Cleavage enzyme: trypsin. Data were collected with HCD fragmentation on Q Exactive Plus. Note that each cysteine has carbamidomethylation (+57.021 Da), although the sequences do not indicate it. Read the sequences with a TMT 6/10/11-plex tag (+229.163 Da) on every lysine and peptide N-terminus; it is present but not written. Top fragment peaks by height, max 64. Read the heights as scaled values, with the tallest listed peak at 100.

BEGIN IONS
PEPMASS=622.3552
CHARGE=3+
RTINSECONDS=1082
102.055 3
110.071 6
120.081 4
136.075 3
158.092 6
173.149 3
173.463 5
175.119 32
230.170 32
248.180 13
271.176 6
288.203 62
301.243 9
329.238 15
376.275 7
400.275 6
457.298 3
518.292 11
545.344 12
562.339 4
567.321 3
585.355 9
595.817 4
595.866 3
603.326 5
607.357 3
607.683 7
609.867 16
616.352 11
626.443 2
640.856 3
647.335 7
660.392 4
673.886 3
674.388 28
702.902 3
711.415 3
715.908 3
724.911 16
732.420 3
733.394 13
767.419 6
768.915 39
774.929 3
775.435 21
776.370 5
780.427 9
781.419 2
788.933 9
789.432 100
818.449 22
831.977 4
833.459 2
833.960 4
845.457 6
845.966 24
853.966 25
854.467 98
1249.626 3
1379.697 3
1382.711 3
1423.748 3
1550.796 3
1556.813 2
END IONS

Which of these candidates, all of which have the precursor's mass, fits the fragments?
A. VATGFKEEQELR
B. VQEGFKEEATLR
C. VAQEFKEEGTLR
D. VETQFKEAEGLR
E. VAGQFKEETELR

Option: E; peptide: VAGQFKEETELR. Looking at matched b and y ions, we get 9 for A, 7 for B, 8 for C, 6 for D and 20 for E.

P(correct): 99%
Fragment annotation: immonium E = 102.055, immonium F = 120.081, y1-NH3 = 158.092, y1 = 175.119, intact tag = 230.170, y2-NH3 = 271.176, y2 = 288.203, a1 = 301.243, b1 = 329.238, b2 = 400.275, b3 = 457.298, y4 = 518.292, b6++ = 545.344, y7++ = 567.321, b4 = 585.355, b7++ = 609.867, prec-H2O+++ = 616.352, y8++ = 640.856, y5 = 647.335, b8++ = 674.388, b9-H2O++ = 715.908, b9++ = 724.911, b5 = 732.420, y10++ = 733.394, y11++ = 768.915, y6 = 776.370, b10-H2O++ = 780.427, b10++ = 789.432, b11++ = 845.966